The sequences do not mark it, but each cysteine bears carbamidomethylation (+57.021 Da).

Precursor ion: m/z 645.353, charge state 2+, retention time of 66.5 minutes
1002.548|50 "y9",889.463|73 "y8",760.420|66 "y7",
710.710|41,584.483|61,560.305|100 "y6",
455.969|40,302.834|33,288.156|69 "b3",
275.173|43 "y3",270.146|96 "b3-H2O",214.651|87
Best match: SSLLEK(+72.02)GLDGAK - 0.40
Measured neutral mass: 1288.691 Da

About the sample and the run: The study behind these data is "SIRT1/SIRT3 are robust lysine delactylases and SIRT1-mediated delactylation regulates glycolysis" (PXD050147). The sample was prepared from Homo sapiens. The study asks whether the sirtuins SIRT1 and SIRT3 remove lysine lactylation (Kla) and which proteins they target. Proteins from wild-type, SIRT1 knockout and SIRT3 knockout HepG2 cells were digested, and lactylated or acetylated peptides were enriched with pan-specific antibodies and quantified. Digestion enzyme: trypsin. Acquisition: HCD on Q Exactive HF.